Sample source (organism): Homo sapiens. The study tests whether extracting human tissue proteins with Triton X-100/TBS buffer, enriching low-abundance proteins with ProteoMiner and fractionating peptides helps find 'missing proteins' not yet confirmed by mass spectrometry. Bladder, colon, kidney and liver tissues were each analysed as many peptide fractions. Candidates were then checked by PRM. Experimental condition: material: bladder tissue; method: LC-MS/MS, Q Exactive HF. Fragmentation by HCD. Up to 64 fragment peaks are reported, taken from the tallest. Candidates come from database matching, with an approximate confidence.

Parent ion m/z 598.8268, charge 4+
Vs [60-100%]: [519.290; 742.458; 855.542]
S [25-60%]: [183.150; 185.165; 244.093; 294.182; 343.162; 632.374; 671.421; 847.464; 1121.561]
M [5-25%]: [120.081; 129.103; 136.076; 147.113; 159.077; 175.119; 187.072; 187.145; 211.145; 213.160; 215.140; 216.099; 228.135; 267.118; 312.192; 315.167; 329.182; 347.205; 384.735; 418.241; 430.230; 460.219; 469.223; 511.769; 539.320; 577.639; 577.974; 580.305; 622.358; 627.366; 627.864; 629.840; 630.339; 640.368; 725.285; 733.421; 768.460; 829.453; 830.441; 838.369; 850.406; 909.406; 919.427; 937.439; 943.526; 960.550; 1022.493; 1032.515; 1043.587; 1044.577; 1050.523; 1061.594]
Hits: {"VIAEHANDSLAPITLNTITAATR": "99%"}
Mods: none
Precursor mass error: +1.0 ppm
Explained intensity: 59%
Cleavages seen: 15 of 22
Protein match: Electron transfer flavoprotein subunit alpha, mitochondrial (ETFA, P13804)
Protein positions: 24-46
Species: Homo sapiens
Precursor neutral mass: 2391.278 Da
Residues the ladder does not order: V1-I2, A3-N7, P12-I13, A21-T22
Peak assignments: 175.119: y(1); 183.150: internal-PI-CO; 185.165: a(2); 187.145: internal-IT-CO; 211.145: internal-PI; 213.160: b(2); 215.140: internal-IT; 216.099: internal-NT; 228.135: internal-LN; 294.182: internal-PIT-H2O; 312.192: internal-PIT; 329.182: internal-TLN; 347.205: y(3); 418.241: y(4); 430.230: internal-TLNT; 460.219: b(9)-H2O²⁺; 469.223: b(9)²⁺; 519.290: y(5); 539.320: internal-PITLN; 627.366: y(12)-H2O²⁺; 627.864: y(12)-NH3²⁺; 632.374: y(6); 640.368: internal-PITLNT; 733.421: y(7); 829.453: y(16)²⁺; 830.441: b(16)²⁺; 847.464: y(8); 850.406: b(8); 919.427: b(9)-H2O; 937.439: b(9); 943.526: y(9)-NH3; 960.550: y(9); 1032.515: b(10)-H2O; 1043.587: y(10)-H2O; 1044.577: y(10)-NH3; 1050.523: b(10); 1061.594: y(10); 1121.561: b(11)